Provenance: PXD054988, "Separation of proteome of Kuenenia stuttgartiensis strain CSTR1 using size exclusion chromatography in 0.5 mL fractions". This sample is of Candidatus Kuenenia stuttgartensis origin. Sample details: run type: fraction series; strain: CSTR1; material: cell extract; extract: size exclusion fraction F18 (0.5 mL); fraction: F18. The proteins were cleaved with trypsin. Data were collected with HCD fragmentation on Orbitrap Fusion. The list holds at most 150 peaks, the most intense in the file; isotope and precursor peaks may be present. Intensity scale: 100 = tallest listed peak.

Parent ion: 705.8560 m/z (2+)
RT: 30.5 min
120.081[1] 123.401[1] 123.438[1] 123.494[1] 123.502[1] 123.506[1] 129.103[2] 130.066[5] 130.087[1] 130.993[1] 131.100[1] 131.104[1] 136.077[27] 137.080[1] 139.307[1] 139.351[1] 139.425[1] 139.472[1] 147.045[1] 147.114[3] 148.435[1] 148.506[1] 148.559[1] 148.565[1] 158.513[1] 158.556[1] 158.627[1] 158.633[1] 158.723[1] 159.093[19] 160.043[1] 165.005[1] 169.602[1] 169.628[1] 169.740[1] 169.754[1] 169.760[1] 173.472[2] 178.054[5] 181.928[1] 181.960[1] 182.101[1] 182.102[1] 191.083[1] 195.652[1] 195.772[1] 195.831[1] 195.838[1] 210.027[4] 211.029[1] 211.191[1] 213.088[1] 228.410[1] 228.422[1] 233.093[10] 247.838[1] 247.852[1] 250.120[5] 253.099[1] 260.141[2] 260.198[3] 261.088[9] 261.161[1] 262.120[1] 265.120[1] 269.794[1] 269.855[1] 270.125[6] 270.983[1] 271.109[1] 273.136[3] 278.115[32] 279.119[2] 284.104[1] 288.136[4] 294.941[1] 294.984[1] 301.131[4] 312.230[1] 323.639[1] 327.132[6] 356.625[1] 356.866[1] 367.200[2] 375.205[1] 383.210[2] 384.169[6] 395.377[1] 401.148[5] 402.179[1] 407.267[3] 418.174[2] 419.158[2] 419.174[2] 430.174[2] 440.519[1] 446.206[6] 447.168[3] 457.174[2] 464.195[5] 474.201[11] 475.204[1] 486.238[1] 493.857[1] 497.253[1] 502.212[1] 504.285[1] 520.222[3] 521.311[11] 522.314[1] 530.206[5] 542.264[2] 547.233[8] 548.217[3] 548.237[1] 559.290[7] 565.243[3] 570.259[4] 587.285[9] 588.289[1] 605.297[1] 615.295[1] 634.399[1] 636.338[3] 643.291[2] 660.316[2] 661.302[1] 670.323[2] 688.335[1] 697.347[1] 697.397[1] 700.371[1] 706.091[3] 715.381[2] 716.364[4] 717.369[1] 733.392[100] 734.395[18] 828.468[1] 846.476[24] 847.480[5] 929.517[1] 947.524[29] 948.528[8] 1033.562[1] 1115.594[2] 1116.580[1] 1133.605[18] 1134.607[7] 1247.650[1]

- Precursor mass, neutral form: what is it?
  In daltons, 1409.697, from (m/z − 1.00728) × 2.

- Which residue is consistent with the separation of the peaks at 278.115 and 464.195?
  With a residue mass of 186.079, tryptophan (W) matches the gap of 186.080.

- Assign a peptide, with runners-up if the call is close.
  YNWTIPDNFLK
Confidence in the match: almost certain, 99%

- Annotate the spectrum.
  733.392 y6+ | 278.115 b2+ | 947.524 y8+ | 136.077 Imm-Y | 846.476 y7+ | 159.093 Imm-W | 1133.605 y9+ | 734.395 y6+ isotope | 474.201 internal-PDNF | 521.311 y4+ | 261.088 b2-NH3+ | 587.285 internal-PDNFL | 547.233 b4-H2O+ | 948.528 y8+ isotope | 1134.607 y9+ isotope | 327.132 internal-PDN | 384.169 internal-NWT-H2O | 270.125 internal-WT-H2O | 847.480 y7+ isotope | 250.120 a2+ | 464.195 b3+ | 288.136 internal-WT | 301.131 internal-NW | 716.364 y6-NH3+ | 548.217 b4-NH3+ | 565.243 b4+ | 273.136 internal-NW-CO | 407.267 y3+ | 147.114 y1+ | 260.198 y2+ | 636.338 y5+ | 447.168 b3-NH3+ | 715.381 y6-H2O+ | 260.141 internal-WT-CO | 367.200 y6++ | 129.103 y1-H2O+ | 1115.594 y9-H2O+ | 279.119 b2+ isotope | 660.316 b5-H2O+ | 588.289 internal-PDNFL isotope | 522.314 y4+ isotope | 1116.580 y9-NH3+ | 375.205 internal-NFL | 120.081 Imm-F | 504.285 y4-NH3+ | 697.347 p-NH3++ | 929.517 y8-H2O+ | 1247.650 y10+ | 402.179 internal-NWT | 828.468 y7-H2O+ | 475.204 internal-PDNF isotope | 548.237 b4-H2O+ isotope | 262.120 internal-NF | 130.087 y1-NH3+ | 717.369 y6-NH3+ isotope | 137.080 Imm-Y isotope | 261.161 internal-FL | 661.302 b5-NH3+ | 213.088 internal-PD

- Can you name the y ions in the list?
  y1, y2, y3, y4, y5, y6, y7, y8, y9 and y10.